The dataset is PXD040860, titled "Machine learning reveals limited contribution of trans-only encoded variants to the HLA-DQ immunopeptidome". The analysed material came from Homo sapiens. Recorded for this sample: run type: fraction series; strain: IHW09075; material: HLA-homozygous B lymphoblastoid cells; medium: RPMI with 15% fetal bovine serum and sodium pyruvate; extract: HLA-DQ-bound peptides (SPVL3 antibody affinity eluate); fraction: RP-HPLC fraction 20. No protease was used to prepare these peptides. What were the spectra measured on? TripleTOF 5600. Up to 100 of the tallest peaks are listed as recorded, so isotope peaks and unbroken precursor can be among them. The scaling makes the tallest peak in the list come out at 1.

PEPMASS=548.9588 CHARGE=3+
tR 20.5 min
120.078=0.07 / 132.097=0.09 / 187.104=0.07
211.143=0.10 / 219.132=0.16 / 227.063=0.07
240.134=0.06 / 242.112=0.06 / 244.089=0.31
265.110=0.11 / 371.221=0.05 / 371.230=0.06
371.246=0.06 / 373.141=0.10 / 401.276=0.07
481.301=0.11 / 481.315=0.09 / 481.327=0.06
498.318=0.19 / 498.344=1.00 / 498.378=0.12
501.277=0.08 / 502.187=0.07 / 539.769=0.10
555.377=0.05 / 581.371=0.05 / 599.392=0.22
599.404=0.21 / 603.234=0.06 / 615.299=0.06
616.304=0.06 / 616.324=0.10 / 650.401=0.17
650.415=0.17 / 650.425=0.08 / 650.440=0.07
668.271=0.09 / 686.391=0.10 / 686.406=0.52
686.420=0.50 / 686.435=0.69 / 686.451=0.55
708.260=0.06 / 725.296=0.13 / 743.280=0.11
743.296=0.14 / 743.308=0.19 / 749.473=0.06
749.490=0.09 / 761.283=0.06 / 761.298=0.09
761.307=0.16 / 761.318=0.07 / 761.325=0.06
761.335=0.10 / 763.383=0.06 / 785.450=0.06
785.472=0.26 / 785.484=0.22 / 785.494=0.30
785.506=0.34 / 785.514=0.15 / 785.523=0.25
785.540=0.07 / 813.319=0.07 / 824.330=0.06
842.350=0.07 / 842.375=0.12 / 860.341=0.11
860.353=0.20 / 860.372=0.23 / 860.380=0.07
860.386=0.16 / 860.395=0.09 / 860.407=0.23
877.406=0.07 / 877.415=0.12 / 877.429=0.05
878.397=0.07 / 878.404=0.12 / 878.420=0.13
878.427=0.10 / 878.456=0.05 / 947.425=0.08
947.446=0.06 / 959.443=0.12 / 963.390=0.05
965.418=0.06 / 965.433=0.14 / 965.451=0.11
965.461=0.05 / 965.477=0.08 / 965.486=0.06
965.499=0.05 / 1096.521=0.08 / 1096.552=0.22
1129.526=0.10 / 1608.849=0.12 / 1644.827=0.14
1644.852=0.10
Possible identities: {"DQEETTGVVSTPLIR": "secure"}
Modifications: none
Intensity explained: 26%
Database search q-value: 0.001
Protein match: HLA class II histocompatibility antigen, DQ beta 1 chain (HLA-DQB1, P01920)
Species: Homo sapiens
Order not fixed by the main ion series: D1-Q2, T6-G7, L13-R15
Peaks accounted for: b2-NH3 (227.06), b2 (244.09), b3 (373.14), y3 (401.28), y4-NH3 (481.32), y4 (498.34), b4 (502.19), y5-H2O (581.37), y5 (599.39), b5 (603.23), y6 (686.42), b7-H2O (743.28), b7 (761.30), y7 (785.48), b8-H2O (842.35), b8 (860.37), b9 (959.44), b11-H2O (1129.53), precursor (1644.85)